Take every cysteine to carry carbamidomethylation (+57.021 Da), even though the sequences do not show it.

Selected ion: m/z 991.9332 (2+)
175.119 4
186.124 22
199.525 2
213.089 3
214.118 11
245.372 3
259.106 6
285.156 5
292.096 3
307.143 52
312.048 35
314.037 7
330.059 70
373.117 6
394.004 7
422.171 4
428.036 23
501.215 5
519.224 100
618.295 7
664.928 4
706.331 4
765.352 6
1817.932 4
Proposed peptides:
  NVAGMENANSTEFVPDCK (prob. 90%)
Chemical formula: C81H127N23O31S2; Theoretical neutral mass: 1981.8510 Da; Error: +0.4 ppm; Share of listed intensity explained: 56%; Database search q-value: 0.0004; Measured neutral mass: 1981.852 Da; Stretches of unproven order: N1-V2, G4-E12, C17-K18
Peak labels:
175.119 4 n/a
186.124 22 a2
199.525 2 n/a
213.089 3 PD internal
214.118 11 b2
245.372 3 n/a
259.106 6 n/a
285.156 5 b3
292.096 3 n/a
307.143 52 y2
312.048 35 n/a
314.037 7 n/a
330.059 70 n/a
373.117 6 PDC internal
394.004 7 n/a
422.171 4 y3
428.036 23 n/a
501.215 5 y4-H2O
519.224 100 y4
618.295 7 y5
664.928 4 n/a
706.331 4 n/a
765.352 6 y6
1817.932 4 n/a

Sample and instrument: Phosphopeptide enrichment by HAMMOC; proteomics LC-MS/MS processed with MaxQuant. Proteins were cut into peptides with trypsin.